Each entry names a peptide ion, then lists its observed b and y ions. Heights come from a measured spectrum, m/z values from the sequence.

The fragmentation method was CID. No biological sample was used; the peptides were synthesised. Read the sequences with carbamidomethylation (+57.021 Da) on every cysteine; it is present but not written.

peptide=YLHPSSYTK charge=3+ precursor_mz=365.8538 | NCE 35
1. 147.113/7 = y1
2. 207.610/2 = b3^2
3. 248.160/3 = y2
4. 249.632/12 = y4^2
5. 277.155/8 = b2
6. 299.653/4 = b5^2
7. 341.674/71 = y6^2
8. 410.203/50 = y7^2
9. 411.224/8 = y3
10. 414.214/29 = b3
11. 424.701/1 = b7^2
12. 466.745/100 = y8^2
13. 475.224/3 = b8^2
14. 498.256/8 = y4
15. 585.288/3 = y5
16. 682.341/20 = y6
17. 848.394/1 = b7

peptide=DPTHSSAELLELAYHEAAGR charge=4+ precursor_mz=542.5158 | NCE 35
1. 175.119/2 = y1
2. 213.087/3 = b2
3. 226.100/3 = b4^2
4. 268.465/1 = y7^3
5. 292.144/2 = y8^3
6. 303.178/5 = y3
7. 313.132/2 = b6^2
8. 314.135/4 = b3
9. 320.662/7 = y6^2
10. 329.838/3 = y9^3
11. 348.651/3 = b7^2
12. 372.853/4 = y10^3
13. 374.215/3 = y4
14. 402.193/36 = y7^2
15. 410.547/29 = y11^3
16. 413.172/22 = b8^2
17. 437.712/48 = y8^2
18. 448.242/18 = y12^3
19. 451.194/4 = b4
20. 469.714/43 = b9^2
21. 491.256/8 = y13^3
22. 494.254/67 = y9^2
23. 503.257/10 = y5
24. 514.935/15 = y14^3
25. 526.256/67 = b10^2
26. 555.602/13 = b15^3
27. 558.775/100 = y10^2
28. 572.957/3 = y16^3
29. 590.778/42 = b11^2
30. 598.616/4 = b16^3
31. 615.317/47 = y11^2
32. 618.643/4 = y17^3
33. 622.295/8 = b17^3
34. 625.258/7 = b6
35. 640.316/7 = y6
36. 645.974/6 = b18^3
37. 647.320/29 = b12^2
38. 652.325/4 = y18^3
39. 664.981/5 = b19^3
40. 671.859/31 = y12^2
41. 682.838/41 = b13^2
42. 684.676/4 = y19^3
43. 696.295/5 = b7
44. 736.381/7 = y13^2
45. 764.370/8 = b14^2
46. 771.899/3 = y14^2
47. 803.379/10 = y7
48. 825.337/18 = b8
49. 858.931/1 = y16^2
50. 874.417/5 = y8
51. 897.421/4 = b16^2
52. 927.461/2 = y17^2
53. 938.421/22 = b9
54. 987.501/1 = y9
55. 1051.505/2 = b10

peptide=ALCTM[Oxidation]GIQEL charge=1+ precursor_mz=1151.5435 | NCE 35
1. 389.203/3 = y3
2. 446.207/2 = b4
3. 502.287/2 = y4
4. 559.309/3 = y5
5. 593.242/8 = b5
6. 650.264/10 = b6
7. 706.344/9 = y6
8. 763.348/52 = b7
9. 807.392/14 = y7
10. 891.406/35 = b8
11. 967.422/28 = y8
12. 1020.449/100 = b9
13. 1080.506/2 = y9

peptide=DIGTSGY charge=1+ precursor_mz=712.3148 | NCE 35
1. 229.118/8 = b2
2. 239.103/3 = y2
3. 286.140/8 = b3
4. 326.135/14 = y3
5. 387.187/58 = b4
6. 427.182/20 = y4
7. 474.219/49 = b5
8. 484.204/86 = y5
9. 531.241/100 = b6
10. 597.288/4 = y6

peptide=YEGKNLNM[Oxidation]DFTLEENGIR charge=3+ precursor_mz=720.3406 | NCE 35
1. 288.203/4 = y2
2. 293.113/18 = b2
3. 294.659/4 = y5^2
4. 345.224/10 = y3
5. 350.135/3 = b3
6. 410.203/2 = b7^2
7. 415.722/9 = y7^2
8. 459.267/44 = y4
9. 466.246/9 = y8^2
10. 478.230/5 = b4
11. 483.721/5 = b8^2
12. 539.780/6 = y9^2
13. 541.235/20 = b9^2
14. 588.310/69 = y5
15. 592.273/9 = b5
16. 597.293/8 = y10^2
17. 614.769/36 = b10^2
18. 665.293/43 = b11^2
19. 670.811/4 = y11^2
20. 705.357/23 = b6
21. 717.353/3 = y6
22. 784.375/2 = y13^2
23. 786.356/35 = b13^2
24. 819.400/9 = b7
25. 830.437/68 = y7
26. 841.396/4 = y14^2
27. 850.877/20 = b14^2
28. 905.444/2 = y15^2
29. 907.899/15 = b15^2
30. 931.484/64 = y8
31. 933.954/100 = y16^2
32. 936.409/11 = b16^2
33. 966.435/5 = b8
34. 992.951/15 = b17^2
35. 998.476/7 = y17^2
36. 1078.553/8 = y9
37. 1081.462/7 = b9
38. 1193.580/7 = y10
39. 1228.530/8 = b10
40. 1329.578/4 = b11

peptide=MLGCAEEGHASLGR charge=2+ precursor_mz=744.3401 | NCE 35
1. 232.140/5 = y2
2. 245.132/3 = b2
3. 302.153/2 = b3
4. 345.224/7 = y3
5. 349.191/1 = y7^2
6. 413.712/2 = y8^2
7. 432.257/25 = y4
8. 462.184/3 = b4
9. 478.233/1 = y9^2
10. 503.294/28 = y5
11. 513.752/5 = y10^2
12. 533.221/3 = b5
13. 593.767/15 = y11^2
14. 622.278/100 = y12^2
15. 628.774/7 = b12^2
16. 640.353/14 = y6
17. 657.284/1 = b13^2
18. 662.264/7 = b6
19. 678.820/26 = y13^2
20. 697.374/44 = y7
21. 791.306/6 = b7
22. 826.417/35 = y8
23. 848.328/2 = b8
24. 955.459/34 = y9
25. 985.387/20 = b9
26. 1026.496/34 = y10
27. 1056.424/24 = b10
28. 1143.456/10 = b11
29. 1186.527/4 = y11
30. 1243.548/20 = y12
31. 1256.540/10 = b12
32. 1313.561/3 = b13
33. 1356.632/2 = y13

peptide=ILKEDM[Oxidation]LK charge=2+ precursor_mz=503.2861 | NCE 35
1. 147.113/1 = y1
2. 227.175/15 = b2
3. 242.660/3 = b4^2
4. 260.197/2 = y2
5. 355.270/2 = b3
6. 373.691/2 = b6^2
7. 390.202/90 = y6^2
8. 407.232/14 = y3
9. 446.744/42 = y7^2
10. 484.313/8 = b4
11. 522.259/11 = y4
12. 599.340/13 = b5
13. 651.302/50 = y5
14. 746.375/3 = b6
15. 779.397/100 = y6
16. 859.459/8 = b7
17. 892.481/8 = y7

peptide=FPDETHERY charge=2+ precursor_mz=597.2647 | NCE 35
1. 245.128/3 = b2
2. 338.182/8 = y2
3. 353.169/2 = y5^2
4. 360.155/6 = b3
5. 417.691/3 = y6^2
6. 467.225/11 = y3
7. 475.204/29 = y7^2
8. 489.198/7 = b4
9. 506.728/17 = b8^2
10. 523.731/100 = y8^2
11. 590.246/2 = b5
12. 604.284/9 = y4
13. 705.331/16 = y5
14. 727.305/4 = b6
15. 834.374/13 = y6
16. 856.347/5 = b7
17. 949.401/20 = y7
18. 1046.454/4 = y8